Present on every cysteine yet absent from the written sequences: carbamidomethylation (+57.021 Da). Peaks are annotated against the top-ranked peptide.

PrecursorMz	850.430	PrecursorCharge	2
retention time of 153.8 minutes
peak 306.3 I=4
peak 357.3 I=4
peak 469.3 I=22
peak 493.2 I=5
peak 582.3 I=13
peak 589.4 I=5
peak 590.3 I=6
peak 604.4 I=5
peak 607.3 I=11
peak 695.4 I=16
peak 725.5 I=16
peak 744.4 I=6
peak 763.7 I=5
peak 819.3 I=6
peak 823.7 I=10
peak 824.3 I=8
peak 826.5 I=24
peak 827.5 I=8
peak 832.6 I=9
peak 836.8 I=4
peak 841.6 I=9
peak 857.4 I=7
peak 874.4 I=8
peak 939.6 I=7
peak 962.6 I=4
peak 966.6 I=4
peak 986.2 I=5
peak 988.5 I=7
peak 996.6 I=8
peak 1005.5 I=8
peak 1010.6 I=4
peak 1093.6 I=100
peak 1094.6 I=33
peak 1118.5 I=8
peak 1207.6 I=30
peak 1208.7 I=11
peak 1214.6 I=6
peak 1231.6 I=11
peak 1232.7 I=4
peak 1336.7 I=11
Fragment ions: 306.3 y2, 469.3 y3, 582.3 y4, 695.4 y5, 826.5 y6, 939.6 y7, 996.6 y8, 1093.6 y9, 1207.6 y10, 604.4 y10(2+), 1336.7 y11, 725.5 y12(2+), 493.2 b4, 607.3 b5, 874.4 b8, 1005.5 b9, 1118.5 b10, 1231.6 b11, 589.4 b5-H2O, 590.3 b5-NH3, 744.4 b7-NH3, 857.4 b8-NH3, 988.5 b9-NH3, 1214.6 b11-NH3, 841.6 prec-H2O(2+), 827.5 y6 isotope, 1094.6 y9 isotope, 1208.7 y10 isotope, 1232.7 b11 isotope
Candidate: SYLENPGLMLLYMR
Conf.: 99%
Share of listed intensity explained: 86% | Bonds covered: 11 of 13 | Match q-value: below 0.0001 | Order not fixed by the main ion series: S1-Y2, M13-R14

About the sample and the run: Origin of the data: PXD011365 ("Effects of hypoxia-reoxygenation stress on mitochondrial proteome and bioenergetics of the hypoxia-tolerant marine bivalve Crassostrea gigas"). Organism(s): Magallana gigas. Sample details: material: gill mitochondria; extract: phosphoprotein-enriched mitochondrial proteins. enzyme=trypsin. Fragmentation was done with CID. The fragment scans are low resolution (about ±0.5 m/z).